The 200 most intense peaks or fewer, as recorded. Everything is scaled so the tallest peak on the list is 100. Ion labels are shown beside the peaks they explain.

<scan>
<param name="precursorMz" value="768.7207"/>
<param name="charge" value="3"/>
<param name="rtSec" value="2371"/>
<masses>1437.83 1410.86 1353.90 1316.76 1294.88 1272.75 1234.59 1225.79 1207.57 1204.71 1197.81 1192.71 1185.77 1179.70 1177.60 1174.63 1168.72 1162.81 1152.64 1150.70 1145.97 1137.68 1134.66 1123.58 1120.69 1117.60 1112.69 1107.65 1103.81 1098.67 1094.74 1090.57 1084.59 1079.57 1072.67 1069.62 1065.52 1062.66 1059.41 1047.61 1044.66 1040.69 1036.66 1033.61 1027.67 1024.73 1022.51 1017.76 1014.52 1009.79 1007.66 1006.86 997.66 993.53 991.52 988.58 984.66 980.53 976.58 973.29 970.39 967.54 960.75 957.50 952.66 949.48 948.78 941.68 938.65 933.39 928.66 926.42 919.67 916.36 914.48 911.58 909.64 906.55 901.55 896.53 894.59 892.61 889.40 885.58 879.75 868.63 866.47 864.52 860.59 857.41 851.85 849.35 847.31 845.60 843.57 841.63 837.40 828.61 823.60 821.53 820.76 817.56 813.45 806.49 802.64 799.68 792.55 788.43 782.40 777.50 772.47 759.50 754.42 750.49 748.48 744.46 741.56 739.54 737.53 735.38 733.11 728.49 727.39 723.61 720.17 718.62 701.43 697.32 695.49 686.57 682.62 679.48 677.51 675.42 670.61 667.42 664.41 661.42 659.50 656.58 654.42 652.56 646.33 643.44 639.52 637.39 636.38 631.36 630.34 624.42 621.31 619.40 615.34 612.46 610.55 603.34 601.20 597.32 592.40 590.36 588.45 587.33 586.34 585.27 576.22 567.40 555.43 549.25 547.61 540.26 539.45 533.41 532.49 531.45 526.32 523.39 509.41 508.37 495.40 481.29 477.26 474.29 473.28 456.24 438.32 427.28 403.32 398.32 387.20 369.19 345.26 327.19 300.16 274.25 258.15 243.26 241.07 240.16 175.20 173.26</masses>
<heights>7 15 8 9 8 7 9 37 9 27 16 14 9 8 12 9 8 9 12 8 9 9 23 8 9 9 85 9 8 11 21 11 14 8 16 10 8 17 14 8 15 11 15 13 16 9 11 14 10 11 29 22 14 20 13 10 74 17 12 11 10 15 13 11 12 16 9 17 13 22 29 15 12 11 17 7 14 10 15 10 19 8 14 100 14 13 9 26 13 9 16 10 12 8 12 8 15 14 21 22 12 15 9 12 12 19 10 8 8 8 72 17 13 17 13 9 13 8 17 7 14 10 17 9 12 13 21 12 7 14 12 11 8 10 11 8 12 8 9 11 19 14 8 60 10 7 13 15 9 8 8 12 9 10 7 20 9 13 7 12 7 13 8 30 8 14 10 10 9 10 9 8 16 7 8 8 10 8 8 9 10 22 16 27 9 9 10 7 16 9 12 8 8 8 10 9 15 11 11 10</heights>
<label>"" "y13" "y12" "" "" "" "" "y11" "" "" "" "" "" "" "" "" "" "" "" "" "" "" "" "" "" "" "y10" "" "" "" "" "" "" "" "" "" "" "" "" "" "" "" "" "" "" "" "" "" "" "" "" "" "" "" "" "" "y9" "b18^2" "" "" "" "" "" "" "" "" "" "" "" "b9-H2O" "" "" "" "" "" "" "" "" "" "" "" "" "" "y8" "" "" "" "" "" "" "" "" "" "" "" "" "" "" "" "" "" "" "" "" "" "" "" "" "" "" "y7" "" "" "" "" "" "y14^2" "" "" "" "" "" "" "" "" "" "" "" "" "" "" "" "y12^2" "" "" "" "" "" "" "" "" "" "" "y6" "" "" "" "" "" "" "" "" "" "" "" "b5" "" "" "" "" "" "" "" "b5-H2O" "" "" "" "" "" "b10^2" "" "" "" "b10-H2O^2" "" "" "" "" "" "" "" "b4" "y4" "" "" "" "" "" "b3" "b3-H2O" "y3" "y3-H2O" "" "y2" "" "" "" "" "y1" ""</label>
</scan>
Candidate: [Acetyl]-SEQSEYGAGQIQVLEGLQAVR [0.99]
Molecular formula: C98H158N28O36; Calculated monoisotopic mass: 2303.1394 Da; Intensity explained: 24%; Bonds covered: 16 of 20; Residues whose order the peaks leave open: S1-Q3, Y6-G7, G16-L17

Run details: Conditions of this sample: run type: fraction series; organism: Candidatus Nanohaloarchaeum antarcticus with Halorubrum lacusprofundi (enrichment co-culture); material: cells (whole cell protein extract); extract: SDS-PAGE gel slice, in-gel trypsin digest; fraction: gel slice 52-95 kDa. Protease for the digest: trypsin. Measurements were performed with Orbitrap Fusion Lumos as the instrument. Fragment tolerance: 0.5 m/z.